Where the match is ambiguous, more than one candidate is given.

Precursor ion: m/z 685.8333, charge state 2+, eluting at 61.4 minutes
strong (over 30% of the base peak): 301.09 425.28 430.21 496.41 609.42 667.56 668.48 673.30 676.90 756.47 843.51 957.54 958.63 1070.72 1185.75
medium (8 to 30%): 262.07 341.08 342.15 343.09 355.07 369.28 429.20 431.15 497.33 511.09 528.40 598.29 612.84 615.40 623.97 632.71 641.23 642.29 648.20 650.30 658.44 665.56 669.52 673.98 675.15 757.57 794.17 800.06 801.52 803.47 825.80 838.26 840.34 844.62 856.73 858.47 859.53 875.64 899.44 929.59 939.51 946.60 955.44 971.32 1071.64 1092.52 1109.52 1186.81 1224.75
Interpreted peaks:
m/z 957.54: y8
m/z 676.90: parent-H2O 2+
m/z 496.41: y4
m/z 425.28: y3
m/z 843.51: y7
m/z 1185.75: y10
m/z 958.63: y8 iso1
m/z 1070.72: y9
m/z 301.09: b3
m/z 609.42: y5
m/z 756.47: y6
m/z 844.62: y7 iso1
m/z 858.47: b8-NH3
m/z 1092.52: b10-NH3
m/z 1186.81: y10 iso1
m/z 946.60: b9
m/z 528.40: b5
m/z 1109.52: b10
m/z 497.33: y4 iso1
m/z 262.07: y2
m/z 757.57: y6 iso1
m/z 875.64: b8
m/z 615.40: b6
m/z 929.59: b9-NH3
m/z 1071.64: y9 iso1
m/z 859.53: b8-NH3 iso1
m/z 598.29: b6-NH3
m/z 939.51: y8-H2O
m/z 1224.75: b11
Plausible peptides:
* ANDLNSFLAYDK (very high)
Mods: none
Elemental formula: C61H91N15O21
Calculated mass: 1369.6514 Da
Precursor mass error: +0.5 ppm
Bonds covered: 10 of 11
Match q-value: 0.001
Residues whose order the peaks leave open: A1-N2

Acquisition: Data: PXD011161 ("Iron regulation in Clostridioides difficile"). Origin (species): Clostridioides difficile 050-P50-2011. Sample details: material: cells (cytoplasmic proteome); genotype: wild type; treatment: low iron; dose: 0.2 µM iron; time: exponential growth phase; medium: Clostridium difficile minimal medium (CDMM). The digest was prepared with trypsin. Instrument: LTQ Orbitrap Elite; fragmentation: CID. Expect fragment mass errors of up to 0.5 m/z.